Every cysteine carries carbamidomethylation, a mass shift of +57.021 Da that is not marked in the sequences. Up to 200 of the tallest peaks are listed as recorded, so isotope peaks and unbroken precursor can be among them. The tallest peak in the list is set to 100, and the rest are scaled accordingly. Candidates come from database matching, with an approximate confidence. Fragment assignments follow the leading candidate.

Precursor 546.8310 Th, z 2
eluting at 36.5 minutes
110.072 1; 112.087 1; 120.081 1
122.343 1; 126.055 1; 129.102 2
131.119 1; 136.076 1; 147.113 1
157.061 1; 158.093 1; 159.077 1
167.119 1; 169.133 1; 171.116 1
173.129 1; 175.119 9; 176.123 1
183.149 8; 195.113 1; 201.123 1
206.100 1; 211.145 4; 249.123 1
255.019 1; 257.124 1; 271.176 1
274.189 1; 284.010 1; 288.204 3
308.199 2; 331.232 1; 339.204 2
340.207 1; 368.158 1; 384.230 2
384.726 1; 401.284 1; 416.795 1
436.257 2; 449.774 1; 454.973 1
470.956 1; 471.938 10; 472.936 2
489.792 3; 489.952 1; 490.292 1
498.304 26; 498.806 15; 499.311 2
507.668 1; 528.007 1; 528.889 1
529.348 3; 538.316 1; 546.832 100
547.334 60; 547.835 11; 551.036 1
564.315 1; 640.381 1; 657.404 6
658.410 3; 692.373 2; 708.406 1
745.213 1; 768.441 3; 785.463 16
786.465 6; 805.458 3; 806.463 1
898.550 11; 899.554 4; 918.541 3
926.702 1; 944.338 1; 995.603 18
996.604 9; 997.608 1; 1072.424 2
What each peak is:
- 175.119: y1
- 288.204: y2
- 401.284: y3
- 529.348: y4
- 657.404: y5
- 785.463: y6
- 898.550: y7
- 449.774: y7++
- 995.603: y8
- 498.304: y8++
- 195.113: b2
- 308.199: b3
- 436.257: b4
- 564.315: b5
- 692.373: b6
- 805.458: b7
- 918.541: b8
- 158.093: y1-NH3
- 271.176: y2-NH3
- 640.381: y5-NH3
- 768.441: y6-NH3
- 384.726: y6-NH3++
- 489.792: y8-NH3++
- 167.119: a2
- 538.316: precursor-NH3++
- 546.832: precursor++
- 183.149: int. PL-CO
- 211.145: int. PL
- 257.124: int. QQ
- 339.204: int. PLQ
- 708.406: int. PLQQQI
- 112.087: immonium R-NH3
- 176.123: y1 13C
- 340.207: int. PLQ 13C
- 490.292: y8-NH3++ 13C
- 498.806: y8++ 13C
- 499.311: y8++ 13C2
- 547.334: precursor++ 13C
- 547.835: precursor++ 13C2
- 658.410: y5 13C
- 786.465: y6 13C
- 806.463: b7 13C
- 899.554: y7 13C
- 996.604: y8 13C
- 997.608: y8 13C2
Call: PPLQQQIIR
Estimated confidence: secure, 99%
Runners-up: n/a
Formula: C49H85N15O13 | Error: +2.1 ppm | Matched intensity: 91% | Protein: T-complex protein 10A homolog 1 (TCP10L, Q8TDR4) | Protein positions: 48-56 | Precursor neutral mass: 1091.647 Da | Residues whose order the peaks leave open: none

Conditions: The origin of the sample is Homo sapiens. For these spectra the fragmentation method was HCD.